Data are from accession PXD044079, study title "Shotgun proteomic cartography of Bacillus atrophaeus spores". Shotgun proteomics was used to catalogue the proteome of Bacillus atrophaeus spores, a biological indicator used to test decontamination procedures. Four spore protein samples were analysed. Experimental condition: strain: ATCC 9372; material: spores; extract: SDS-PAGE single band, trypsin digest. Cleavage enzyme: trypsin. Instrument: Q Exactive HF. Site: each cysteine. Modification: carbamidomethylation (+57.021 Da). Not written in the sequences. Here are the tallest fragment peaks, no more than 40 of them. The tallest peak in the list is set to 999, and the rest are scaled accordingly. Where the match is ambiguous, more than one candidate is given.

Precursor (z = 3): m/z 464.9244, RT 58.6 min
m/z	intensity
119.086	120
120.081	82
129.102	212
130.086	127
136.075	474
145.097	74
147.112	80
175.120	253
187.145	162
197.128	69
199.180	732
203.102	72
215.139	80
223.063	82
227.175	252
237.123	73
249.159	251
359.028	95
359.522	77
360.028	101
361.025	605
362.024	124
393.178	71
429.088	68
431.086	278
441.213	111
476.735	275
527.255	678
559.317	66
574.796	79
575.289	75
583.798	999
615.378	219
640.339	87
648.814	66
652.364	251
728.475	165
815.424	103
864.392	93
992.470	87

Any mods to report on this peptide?
Negative.

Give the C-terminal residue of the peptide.
It is arginine (R).

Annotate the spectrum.
175.120: y1
441.213: y8(2+)
476.735: y9(2+)
527.255: y10(2+)
583.798: y11(2+)
640.339: y12(2+)
227.175: b2
864.392: y8-17
574.796: y11-18(2+)
575.289: y11-17(2+)
199.180: a2
187.145: int IT-28
197.128: int IT-18
215.139: int IT
120.081: F immonium

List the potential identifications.
LIITASGGSFRDR (0.99)